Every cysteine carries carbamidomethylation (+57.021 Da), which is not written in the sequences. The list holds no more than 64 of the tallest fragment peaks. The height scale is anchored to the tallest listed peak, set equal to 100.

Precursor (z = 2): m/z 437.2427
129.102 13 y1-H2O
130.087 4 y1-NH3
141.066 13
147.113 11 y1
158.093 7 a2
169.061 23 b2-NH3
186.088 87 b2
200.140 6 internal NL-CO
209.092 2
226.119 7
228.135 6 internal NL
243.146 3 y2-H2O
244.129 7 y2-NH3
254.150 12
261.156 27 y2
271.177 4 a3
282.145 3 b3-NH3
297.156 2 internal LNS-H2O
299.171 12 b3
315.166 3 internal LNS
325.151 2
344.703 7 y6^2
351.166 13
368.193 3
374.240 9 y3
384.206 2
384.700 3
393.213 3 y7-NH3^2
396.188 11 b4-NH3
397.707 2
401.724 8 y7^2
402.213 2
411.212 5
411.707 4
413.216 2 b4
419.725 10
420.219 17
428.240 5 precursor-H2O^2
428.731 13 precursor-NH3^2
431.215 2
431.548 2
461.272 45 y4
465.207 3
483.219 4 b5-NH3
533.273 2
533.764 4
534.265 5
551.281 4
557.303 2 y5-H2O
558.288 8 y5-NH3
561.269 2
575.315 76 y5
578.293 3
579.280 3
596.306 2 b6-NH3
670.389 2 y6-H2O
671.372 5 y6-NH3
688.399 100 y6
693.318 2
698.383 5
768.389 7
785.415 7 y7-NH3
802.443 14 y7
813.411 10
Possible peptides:
* ANLNSINK [99%]
Formula: C36H64N12O13; Theoretical neutral mass: 872.4716 Da; Intensity explained: 78%; Stretches of unproven order: none

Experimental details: The sample was sourced from Homo sapiens. Spectra were acquired by HCD fragmentation.